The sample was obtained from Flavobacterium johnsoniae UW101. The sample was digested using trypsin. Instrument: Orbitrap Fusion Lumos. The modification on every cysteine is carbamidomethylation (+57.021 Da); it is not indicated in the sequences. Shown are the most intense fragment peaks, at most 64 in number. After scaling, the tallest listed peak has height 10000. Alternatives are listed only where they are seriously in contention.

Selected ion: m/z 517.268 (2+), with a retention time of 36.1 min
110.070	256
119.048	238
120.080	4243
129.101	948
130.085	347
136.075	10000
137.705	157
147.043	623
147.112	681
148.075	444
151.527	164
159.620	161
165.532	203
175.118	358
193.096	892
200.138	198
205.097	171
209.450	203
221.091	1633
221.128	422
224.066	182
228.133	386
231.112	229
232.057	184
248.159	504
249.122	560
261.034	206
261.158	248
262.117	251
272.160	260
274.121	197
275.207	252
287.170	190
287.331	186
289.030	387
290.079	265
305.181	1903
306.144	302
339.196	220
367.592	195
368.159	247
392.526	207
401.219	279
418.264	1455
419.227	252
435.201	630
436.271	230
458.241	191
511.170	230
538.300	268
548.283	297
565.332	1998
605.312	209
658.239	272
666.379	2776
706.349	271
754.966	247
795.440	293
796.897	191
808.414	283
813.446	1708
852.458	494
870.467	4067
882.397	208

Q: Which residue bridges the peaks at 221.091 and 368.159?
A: Observed 147.068, residue mass 147.068, matched to phenylalanine (F).

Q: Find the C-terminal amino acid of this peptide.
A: K, lysine.

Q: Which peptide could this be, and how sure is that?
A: {"YGFTFLGTK": "99%"}

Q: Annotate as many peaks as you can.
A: imm F at 120.080, y1-H2O at 129.101, y1-NH3 at 130.085, imm Y at 136.075, y1 at 147.112, a2 at 193.096, int GF at 205.097, b2 at 221.091, int FT-CO at 221.128, int FT-H2O at 231.112, y2 at 248.159, int FT at 249.122, int FL at 261.158, int LGT at 272.160, y3-H2O at 287.170, y3 at 305.181, int GFT at 306.144, b3 at 368.159, y4 at 418.264, int TFLG at 419.227, y5 at 565.332, y6 at 666.379, y7-H2O at 795.440, y7 at 813.446, y8-H2O at 852.458, y8 at 870.467

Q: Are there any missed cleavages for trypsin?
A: The peptide contains none.

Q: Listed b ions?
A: b2 and b3.